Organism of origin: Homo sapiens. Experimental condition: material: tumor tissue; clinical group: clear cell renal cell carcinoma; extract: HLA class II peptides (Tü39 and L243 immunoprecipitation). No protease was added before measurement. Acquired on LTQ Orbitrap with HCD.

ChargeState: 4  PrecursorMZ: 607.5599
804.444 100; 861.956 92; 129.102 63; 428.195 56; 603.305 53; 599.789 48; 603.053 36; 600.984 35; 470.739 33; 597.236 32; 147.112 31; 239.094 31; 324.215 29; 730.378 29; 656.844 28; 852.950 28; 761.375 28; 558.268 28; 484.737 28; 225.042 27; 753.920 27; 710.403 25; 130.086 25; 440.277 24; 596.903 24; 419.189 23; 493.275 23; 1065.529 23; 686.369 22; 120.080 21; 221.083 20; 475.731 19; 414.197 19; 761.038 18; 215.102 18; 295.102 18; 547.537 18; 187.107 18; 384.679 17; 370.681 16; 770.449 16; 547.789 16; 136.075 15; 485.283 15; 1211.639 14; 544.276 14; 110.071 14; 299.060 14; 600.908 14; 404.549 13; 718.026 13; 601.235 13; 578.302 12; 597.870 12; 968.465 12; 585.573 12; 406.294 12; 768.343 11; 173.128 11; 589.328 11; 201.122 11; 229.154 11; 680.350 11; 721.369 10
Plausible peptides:
1. [Gln->pyro-Glu]-QEPHRHSIFTPETNPRAGLEK 90%
Modified residues: cyclisation to pyroglutamate on the N-terminus | Explained intensity: 46% | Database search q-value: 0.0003 | From protein: Plasminogen (PLG, P00747) | Position in protein: 508-528 | Organism: Homo sapiens | Residues whose order the peaks leave open: Q1-E2, P3-H6, P11-E12, T13-N14, P15-L19
Peak assignments: y_1 (147.112) | y_7 (770.449) | y_9²⁺ (493.275) | y_11 (1211.639) | y_11³⁺ (404.549) | y_12²⁺ (656.844) | y_13²⁺ (730.378) | y_19⁴⁺ (547.537) | b_6 (768.343) | b_6²⁺ (384.679) | b_7²⁺ (428.195) | b_8 (968.465) | b_8²⁺ (484.737) | b_9²⁺ (558.268) | b_19³⁺ (718.026) | b_20³⁺ (761.038) | y_1-H2O (129.102) | y_1-NH3 (130.086) | y_13-H2O²⁺ (721.369) | b_7-H2O²⁺ (419.189) | b_8-H2O²⁺ (475.731) | b_10-H2O²⁺ (599.789) | p-H2O⁴⁺ (603.053) | p-NH3⁴⁺ (603.305) | imm H (110.071) | imm F (120.080) | y_19⁴⁺ isotope (547.789) | b_20³⁺ isotope (761.375)